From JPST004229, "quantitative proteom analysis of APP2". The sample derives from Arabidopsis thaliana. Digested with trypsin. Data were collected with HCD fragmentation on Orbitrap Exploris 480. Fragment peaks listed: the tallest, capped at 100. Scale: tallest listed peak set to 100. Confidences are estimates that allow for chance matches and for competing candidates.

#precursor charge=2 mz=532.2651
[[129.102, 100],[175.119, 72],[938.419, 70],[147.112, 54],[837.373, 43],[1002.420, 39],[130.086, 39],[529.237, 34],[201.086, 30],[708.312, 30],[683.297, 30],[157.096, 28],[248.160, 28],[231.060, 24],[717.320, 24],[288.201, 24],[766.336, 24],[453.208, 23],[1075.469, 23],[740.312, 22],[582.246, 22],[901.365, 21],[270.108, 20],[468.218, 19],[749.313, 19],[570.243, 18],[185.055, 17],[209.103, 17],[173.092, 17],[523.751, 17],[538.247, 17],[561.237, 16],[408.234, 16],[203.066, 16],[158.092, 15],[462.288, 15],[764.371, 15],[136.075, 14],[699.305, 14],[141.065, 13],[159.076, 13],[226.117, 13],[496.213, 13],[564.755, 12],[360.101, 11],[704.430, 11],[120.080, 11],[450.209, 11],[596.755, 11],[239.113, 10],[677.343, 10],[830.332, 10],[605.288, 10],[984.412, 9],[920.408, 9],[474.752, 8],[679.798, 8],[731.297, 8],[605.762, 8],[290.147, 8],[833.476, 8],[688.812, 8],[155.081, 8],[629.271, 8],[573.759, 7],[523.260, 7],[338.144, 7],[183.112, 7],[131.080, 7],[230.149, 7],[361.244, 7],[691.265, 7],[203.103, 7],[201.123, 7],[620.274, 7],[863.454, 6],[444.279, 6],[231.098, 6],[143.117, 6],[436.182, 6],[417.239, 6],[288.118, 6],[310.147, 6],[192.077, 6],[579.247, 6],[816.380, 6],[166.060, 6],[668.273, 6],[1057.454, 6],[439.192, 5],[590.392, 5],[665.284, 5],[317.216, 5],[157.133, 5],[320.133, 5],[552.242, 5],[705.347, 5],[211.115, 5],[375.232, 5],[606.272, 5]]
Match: DDENKTLTK [almost certain, 99%]
Calculated monoisotopic mass: 1062.5193 Da
Bond coverage: 8 of 8
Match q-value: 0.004
Ion assignments: y_1 147.112, y_2 248.160, y_3 361.244, y_4 462.288, y_5 590.392, y_6 704.430, y_7 833.476, y_7(2+) 417.239, y_8(2+) 474.752, b_2 231.060, b_3 360.101, b_7 816.380, y_1-H2O 129.102, y_1-NH3 130.086, y_2-H2O 230.149, y_4-H2O 444.279, y_7-H2O(2+) 408.234, b_8-H2O(2+) 450.209, a_2 203.066, prec-H2O(2+) 523.260, prec-NH3(2+) 523.751